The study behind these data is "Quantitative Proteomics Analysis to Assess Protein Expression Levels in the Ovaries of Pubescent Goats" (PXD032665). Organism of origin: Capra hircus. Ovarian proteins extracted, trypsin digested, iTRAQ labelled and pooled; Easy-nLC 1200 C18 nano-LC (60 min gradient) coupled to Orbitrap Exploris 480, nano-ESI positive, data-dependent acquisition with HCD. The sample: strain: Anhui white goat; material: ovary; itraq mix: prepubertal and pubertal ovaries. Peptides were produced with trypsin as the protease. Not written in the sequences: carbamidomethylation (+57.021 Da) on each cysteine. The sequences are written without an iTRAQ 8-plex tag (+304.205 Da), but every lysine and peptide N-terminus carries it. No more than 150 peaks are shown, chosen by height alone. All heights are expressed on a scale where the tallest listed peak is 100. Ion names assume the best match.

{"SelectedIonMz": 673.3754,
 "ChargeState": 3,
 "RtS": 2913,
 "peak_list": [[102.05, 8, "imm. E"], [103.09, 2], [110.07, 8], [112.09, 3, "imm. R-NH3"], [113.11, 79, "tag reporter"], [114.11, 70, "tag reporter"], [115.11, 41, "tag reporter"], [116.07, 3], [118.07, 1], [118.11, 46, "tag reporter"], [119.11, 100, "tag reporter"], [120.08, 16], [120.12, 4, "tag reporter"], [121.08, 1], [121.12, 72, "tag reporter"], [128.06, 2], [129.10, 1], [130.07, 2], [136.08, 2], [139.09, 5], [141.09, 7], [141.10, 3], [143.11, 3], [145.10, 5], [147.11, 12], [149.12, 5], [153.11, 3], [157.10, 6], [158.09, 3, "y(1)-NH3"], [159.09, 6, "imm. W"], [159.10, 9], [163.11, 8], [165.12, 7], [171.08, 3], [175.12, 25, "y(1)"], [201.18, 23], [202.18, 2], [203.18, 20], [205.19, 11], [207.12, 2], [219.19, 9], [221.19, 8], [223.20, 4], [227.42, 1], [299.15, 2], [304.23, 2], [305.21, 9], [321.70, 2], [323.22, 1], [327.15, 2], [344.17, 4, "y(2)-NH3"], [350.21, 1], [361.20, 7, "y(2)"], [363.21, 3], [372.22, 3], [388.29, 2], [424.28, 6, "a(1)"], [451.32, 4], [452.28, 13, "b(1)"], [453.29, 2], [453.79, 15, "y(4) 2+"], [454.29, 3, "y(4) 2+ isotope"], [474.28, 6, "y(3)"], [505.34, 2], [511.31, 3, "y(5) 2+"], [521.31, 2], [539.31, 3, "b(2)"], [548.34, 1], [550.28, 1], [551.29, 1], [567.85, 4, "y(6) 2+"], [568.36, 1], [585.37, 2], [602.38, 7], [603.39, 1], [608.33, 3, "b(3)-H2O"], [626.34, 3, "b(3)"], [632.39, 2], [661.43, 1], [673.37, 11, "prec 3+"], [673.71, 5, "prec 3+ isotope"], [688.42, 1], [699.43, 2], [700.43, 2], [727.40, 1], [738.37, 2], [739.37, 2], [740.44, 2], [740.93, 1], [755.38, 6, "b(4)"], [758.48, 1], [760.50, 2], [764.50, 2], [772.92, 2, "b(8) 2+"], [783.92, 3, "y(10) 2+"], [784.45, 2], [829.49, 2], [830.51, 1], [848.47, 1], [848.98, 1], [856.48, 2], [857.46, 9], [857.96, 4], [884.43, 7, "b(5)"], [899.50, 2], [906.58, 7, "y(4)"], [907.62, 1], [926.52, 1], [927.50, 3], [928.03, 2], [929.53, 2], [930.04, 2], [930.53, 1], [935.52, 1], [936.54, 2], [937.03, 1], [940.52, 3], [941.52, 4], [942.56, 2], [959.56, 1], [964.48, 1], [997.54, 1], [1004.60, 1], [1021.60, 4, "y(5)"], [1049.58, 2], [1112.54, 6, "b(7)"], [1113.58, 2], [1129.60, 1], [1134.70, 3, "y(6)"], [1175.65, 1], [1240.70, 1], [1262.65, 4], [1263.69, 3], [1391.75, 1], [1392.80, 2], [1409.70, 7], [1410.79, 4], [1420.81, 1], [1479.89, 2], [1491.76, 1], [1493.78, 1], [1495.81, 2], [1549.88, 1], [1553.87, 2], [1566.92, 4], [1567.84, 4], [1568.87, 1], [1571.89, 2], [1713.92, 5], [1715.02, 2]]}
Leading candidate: FSSEELDKLWR (99%)
PTMs: only the fixed ones
Formula: C78[13C]14H144N22[15N]2O26
Calculated mass: 2017.1094 Da
Intensity explained: 60%
Backbone bonds with an ion: 10 of 10
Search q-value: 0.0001
Order not shown by the fragments: none